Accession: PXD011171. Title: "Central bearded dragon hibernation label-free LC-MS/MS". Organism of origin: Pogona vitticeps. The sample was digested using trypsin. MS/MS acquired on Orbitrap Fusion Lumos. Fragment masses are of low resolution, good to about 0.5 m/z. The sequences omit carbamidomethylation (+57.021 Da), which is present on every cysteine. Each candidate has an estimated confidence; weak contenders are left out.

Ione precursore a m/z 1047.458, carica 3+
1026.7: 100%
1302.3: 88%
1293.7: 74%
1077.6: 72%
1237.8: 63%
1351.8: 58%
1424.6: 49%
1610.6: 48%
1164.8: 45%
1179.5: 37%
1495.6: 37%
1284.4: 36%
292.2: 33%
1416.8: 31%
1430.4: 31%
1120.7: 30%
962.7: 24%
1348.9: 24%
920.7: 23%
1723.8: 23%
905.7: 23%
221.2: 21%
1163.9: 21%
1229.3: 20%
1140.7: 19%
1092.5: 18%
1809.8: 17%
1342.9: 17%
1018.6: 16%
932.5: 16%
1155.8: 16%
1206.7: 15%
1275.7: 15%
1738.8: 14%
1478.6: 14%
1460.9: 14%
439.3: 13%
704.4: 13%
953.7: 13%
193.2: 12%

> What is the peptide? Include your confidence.
GYAFVEFSSVEDAKDAMNSCNNTEIEGR
Estimated confidence: 99%

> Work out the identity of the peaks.
m/z 193.2: a(2)
m/z 221.2: b(2)
m/z 292.2: b(3)
m/z 439.3: b(4)
m/z 704.4: y(6)
m/z 905.7: y(16)^2
m/z 932.5: y(8)
m/z 962.7: y(17)^2
m/z 1018.6: y(18)-18^2
m/z 1092.5: y(9)
m/z 1120.7: y(20)^2
m/z 1163.9: y(21)^2
m/z 1179.5: y(10)
m/z 1237.8: y(22)^2
m/z 1293.7: y(11)
m/z 1302.3: y(23)^2
m/z 1342.9: y(24)-18^2
m/z 1351.8: y(24)^2
m/z 1424.6: y(12)
m/z 1460.9: y(26)^2
m/z 1478.6: y(13)-17
m/z 1495.6: y(13)
m/z 1610.6: y(14)
m/z 1738.8: y(15)
m/z 1809.8: y(16)

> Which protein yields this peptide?
Nucleolin (NCL, A0A6J0V1U9), residues 502 to 529.

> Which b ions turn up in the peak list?
b2, b3 and b4.